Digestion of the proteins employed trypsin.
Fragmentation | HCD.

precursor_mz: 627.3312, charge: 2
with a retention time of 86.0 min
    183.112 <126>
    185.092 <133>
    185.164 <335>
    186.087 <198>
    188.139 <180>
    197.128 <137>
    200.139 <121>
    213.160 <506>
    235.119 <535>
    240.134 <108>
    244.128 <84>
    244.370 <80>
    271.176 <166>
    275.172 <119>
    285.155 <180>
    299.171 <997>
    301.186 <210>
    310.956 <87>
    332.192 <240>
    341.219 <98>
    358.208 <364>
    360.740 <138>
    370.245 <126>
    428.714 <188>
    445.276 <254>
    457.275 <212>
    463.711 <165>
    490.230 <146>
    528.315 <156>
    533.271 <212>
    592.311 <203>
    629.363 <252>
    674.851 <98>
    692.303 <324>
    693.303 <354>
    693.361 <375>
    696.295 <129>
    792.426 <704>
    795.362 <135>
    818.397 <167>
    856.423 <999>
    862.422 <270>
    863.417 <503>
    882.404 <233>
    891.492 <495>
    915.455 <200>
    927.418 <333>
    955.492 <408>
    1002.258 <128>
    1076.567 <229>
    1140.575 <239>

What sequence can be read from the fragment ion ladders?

The 2+ precursor at m/z 627.3312 corresponds to a neutral mass of 1252.648 Da.

y series, read from the C-terminus, beginning at water plus a proton (19.018):
y2 275.172: +256.154 = a mass that would fit K + Q
y3 332.192: +57.020 = G
y4 445.276: +113.084 = L/I
y5 592.311: +147.035 = M(+15.99)
y6 693.361: +101.050 = T
y7 856.423: +163.062 = Y
y8 955.492: +99.069 = V
y10 1140.575: +185.083 = a mass that would fit A + N, or G + Q
Between the last y ion and the whole peptide (MH+): 113.08 = L/I

These singly charged ions give only part of the sequence: L(185.083 Da)VYTM[Oxidation]LG(256.154 Da). L stands for leucine or isoleucine, which have the same mass.

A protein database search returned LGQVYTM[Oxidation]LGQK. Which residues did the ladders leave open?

The gap of 185.083 is GQ, calculated 185.080.
The gap of 256.154 is QK, calculated 256.154.
Peptide mass: 1252.649 Da (calculated).

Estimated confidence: 99%
Labelled peaks:
271.176: a3
275.172: y2
285.155: int(GQV)
299.171: b3
332.192: y3
428.714: y7^2
445.276: y4
528.315: y5-64
533.271: y9-18^2
592.311: y5
629.363: y6-64
693.361: y6
792.426: y7-64
856.423: y7
891.492: y8-64
955.492: y8
1076.567: y10-64
1140.575: y10